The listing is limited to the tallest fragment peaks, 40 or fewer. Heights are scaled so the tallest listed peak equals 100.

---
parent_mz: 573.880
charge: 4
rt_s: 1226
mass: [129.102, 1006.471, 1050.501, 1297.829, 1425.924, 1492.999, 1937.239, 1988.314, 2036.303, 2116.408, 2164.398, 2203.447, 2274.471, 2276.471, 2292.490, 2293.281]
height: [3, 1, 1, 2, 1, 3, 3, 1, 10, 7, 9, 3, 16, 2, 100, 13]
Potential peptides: {"KKVAKSPKKAKVAKPKKAAKSA": 0.90}
Modifications: none; Elemental formula: C104H194N32O25; Theoretical neutral mass: 2291.4893 Da; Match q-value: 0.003; Protein match: Histone H1.2 (H1-2, P16403); Protein positions: 168-189; Order not shown by the fragments: A4-K8, A10-K14, P15-A19
Peak annotations: y13 1297.83 | y14 1425.92 | y19 1937.24 | y20 2036.30 | y21 2164.40 | b2(2+) 129.10 | b14 1493.00 | b19 1988.31 | b20 2116.41 | b21 2203.45 | precursor 2292.49

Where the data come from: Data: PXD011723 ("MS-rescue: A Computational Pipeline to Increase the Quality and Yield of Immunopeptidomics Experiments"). The sample comes from Homo sapiens. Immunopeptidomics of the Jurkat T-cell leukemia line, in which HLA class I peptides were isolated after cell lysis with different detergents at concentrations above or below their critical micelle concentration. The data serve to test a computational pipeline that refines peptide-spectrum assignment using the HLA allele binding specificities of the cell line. Conditions of this sample: strain: Jurkat; material: cells; health: T-cell acute lymphoblastic leukemia; treatment: lysis with sodium deoxycholate; dose: 0.25% (w/v); extract: HLA class I immunoprecipitation (W6/32); fraction: pooled even fractions. Which protease was used? None; the peptides were measured undigested. These spectra were measured on Orbitrap Fusion Lumos.